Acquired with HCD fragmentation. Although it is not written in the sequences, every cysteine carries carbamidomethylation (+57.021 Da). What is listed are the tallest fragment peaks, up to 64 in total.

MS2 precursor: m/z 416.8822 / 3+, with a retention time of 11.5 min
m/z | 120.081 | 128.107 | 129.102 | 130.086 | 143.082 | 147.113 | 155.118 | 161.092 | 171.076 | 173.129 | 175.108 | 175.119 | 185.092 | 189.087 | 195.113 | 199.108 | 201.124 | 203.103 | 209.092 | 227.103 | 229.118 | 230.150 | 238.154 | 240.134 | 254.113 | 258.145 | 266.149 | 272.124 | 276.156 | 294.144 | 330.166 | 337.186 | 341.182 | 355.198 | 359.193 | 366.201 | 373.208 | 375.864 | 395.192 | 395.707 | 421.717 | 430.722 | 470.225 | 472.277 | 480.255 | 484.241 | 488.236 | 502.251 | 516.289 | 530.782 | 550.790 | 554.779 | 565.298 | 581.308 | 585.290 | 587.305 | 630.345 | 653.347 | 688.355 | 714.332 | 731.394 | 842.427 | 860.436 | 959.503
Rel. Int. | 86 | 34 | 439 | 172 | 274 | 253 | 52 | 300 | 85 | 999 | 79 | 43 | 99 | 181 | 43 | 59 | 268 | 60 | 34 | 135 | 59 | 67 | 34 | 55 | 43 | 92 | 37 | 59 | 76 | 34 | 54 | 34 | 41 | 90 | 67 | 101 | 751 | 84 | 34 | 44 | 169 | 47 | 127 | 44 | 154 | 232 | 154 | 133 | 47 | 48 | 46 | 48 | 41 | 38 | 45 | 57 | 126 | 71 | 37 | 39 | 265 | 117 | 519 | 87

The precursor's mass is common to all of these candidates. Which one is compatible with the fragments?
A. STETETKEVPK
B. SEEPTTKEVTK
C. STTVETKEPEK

Best fit: C
Matched b and y ions: 5 for A, 2 for B and 14 for C.

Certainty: 99%
Matched peaks: y1 147.113; y2 276.156; y3 373.208; y4 502.251; y5 630.345; y6 731.394; y6++ 366.201; y7 860.436; y7++ 430.722; y8 959.503; y8++ 480.255; y9++ 530.782; y10++ 581.308; b2 189.087; y1-H2O 129.102; y1-NH3 130.086; y2-H2O 258.145; y3-H2O 355.198; y4-H2O 484.241; y7-H2O 842.427; y7-H2O++ 421.717; b2-H2O 171.076; b3-H2O 272.124; a2 161.092; int. TV-CO 173.129; int. TT-CO 175.108; int. TT-H2O 185.092; int. EP-CO 199.108; int. TV 201.124; int. TT 203.103; int. EP-H2O 209.092; int. EP 227.103; int. VE 229.118; int. TK 230.150; int. TVE 330.166; int. ETK-H2O 341.182; int. ETK 359.193; int. ETKE 488.236